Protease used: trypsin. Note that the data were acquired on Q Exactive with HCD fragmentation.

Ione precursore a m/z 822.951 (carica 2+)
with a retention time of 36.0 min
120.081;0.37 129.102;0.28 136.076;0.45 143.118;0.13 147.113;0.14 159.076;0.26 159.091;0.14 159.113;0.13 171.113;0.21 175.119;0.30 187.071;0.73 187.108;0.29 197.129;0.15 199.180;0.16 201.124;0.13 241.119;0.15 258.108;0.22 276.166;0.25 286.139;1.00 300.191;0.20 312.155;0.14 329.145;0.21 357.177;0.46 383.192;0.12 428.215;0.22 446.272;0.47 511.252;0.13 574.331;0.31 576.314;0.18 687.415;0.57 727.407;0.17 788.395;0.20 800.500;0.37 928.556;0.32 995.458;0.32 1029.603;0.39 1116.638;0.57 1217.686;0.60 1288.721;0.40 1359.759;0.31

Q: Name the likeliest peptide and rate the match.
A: DAVAATSTQILQGITR
Probability correct: 0.99

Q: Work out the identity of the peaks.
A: 175.119 (y1); 276.166 (y2); 446.272 (y4); 574.331 (y5); 687.415 (y6); 800.500 (y7); 928.556 (y8); 1029.603 (y9); 1116.638 (y10); 1217.686 (y11); 1288.721 (y12); 1359.759 (y13); 187.071 (b2); 286.139 (b3); 357.177 (b4); 428.215 (b5); 511.252 (b6-H2O); 159.076 (a2); 143.118 (internal-AV-CO); 171.113 (internal-AV)

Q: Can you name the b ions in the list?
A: b2, b3, b4 and b5.